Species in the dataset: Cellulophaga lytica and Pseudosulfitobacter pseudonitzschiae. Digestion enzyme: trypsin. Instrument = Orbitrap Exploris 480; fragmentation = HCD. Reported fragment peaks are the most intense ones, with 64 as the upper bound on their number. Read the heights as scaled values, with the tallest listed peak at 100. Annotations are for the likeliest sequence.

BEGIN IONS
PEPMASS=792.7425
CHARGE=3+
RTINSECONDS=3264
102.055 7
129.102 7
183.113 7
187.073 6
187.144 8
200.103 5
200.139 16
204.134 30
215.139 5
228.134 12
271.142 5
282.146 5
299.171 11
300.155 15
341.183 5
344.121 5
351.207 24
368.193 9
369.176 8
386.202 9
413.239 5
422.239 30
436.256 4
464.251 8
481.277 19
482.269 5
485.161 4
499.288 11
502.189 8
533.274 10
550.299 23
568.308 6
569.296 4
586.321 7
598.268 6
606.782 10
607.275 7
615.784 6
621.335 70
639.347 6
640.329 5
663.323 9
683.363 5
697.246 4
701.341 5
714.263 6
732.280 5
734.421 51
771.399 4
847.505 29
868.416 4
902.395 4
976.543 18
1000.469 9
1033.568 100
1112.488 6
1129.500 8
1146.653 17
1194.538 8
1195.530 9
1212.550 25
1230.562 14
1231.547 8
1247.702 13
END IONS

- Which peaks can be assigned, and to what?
  204.134: y2+ +GK, 422.239: y4+ +AF, 550.299: y5+ +Q, 621.335: y6+ +A, 734.421: y7+ +I, 847.505: y8+ +L, 976.543: y9+ +E, 1033.568: y10+ +G, 1146.653: y11+ +I, 1247.702: y12+ +T, 228.134: b2+ +QV, 299.171: b3+ +A, 386.202: b4+ +S, 499.288: b5+ +I, 586.321: b6+ +S, 771.399: b8+ +AN, 1000.469: b10+ +ND, 1230.562: b12+ +ET, 129.102: y1-H2O+, 533.274: y5-NH3+, 282.146: b3-NH3+, 368.193: b4-H2O+, 369.176: b4-NH3+, 481.277: b5-H2O+, 568.308: b6-H2O+, 569.296: b6-NH3+, 639.347: b7-H2O+, 640.329: b7-NH3+, 868.416: b9-NH3+, 1112.488: b11-NH3+, 1212.550: b12-H2O+, 200.139: a2+, 187.073: internal GE, 187.144: internal TI-CO, 200.103: internal AQ, 215.139: internal TI, 271.142: internal AQA, 300.155: internal IGE, 344.121: internal NND, 413.239: internal IGEL, 102.055: immonium E

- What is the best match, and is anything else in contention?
  QVASISANNDETIGELIAQAFGK (very high, 99%)

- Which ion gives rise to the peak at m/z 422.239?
  m/z 422.239, ion y4+, the last 4 residues (AFGK), charge 1+.

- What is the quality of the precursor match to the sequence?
  By calculation the m/z is 792.7396, which means an error of +3.7 ppm.